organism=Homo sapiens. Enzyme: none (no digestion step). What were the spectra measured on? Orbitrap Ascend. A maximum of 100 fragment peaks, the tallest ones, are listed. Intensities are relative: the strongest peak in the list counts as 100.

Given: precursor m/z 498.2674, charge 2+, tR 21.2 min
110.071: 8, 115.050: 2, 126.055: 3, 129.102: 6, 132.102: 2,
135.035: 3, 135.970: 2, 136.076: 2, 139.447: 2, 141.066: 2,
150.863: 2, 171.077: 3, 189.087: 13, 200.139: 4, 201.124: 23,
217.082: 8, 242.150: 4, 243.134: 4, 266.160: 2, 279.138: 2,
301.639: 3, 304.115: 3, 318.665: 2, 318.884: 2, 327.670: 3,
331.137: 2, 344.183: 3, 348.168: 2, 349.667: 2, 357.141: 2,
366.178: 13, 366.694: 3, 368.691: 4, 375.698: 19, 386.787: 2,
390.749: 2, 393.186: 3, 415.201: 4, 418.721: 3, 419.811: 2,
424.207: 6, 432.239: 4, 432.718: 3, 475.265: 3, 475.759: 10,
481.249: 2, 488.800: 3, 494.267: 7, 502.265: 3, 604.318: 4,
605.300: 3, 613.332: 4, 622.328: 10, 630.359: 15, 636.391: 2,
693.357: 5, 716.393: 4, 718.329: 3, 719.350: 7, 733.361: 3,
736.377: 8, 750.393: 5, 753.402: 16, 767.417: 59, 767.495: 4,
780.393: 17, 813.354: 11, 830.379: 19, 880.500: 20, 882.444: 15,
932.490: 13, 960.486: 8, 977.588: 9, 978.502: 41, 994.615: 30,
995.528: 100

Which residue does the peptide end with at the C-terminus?
L/I (leucine or isoleucine).

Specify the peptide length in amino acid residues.
Peptide length = 8 residues.

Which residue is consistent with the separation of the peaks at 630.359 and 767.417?
Gap: 137.058 | Match: histidine (H) | Residue mass: 137.059

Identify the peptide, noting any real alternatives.
DLHKQNQL, 99%

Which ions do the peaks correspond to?
immonium H (110.071), y(1)+ (132.102), a(2)+ (201.124), y(2)-H2O+ (242.150), y(2)-NH3+ (243.134), b(3)-H2O+ (348.168), b(3)+ (366.178), b(6)++ (368.691), y(6)-NH3++ (375.698), b(7)-NH3++ (424.207), y(7)-NH3++ (432.239), b(7)++ (432.718), b(4)+ (494.267), y(4)+ (502.265), b(5)-H2O+ (604.318), b(5)-NH3+ (605.300), y(5)-NH3+ (613.332), b(5)+ (622.328), y(5)+ (630.359), b(6)-NH3+ (719.350), b(6)+ (736.377), y(6)-NH3+ (750.393), y(6)+ (767.417), y(7)+ (880.500), precursor+ (995.528)

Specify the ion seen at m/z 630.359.
The annotation at m/z 630.359 is y(5)+, which stands for the last 5 residues (KQNQL), charge 1+.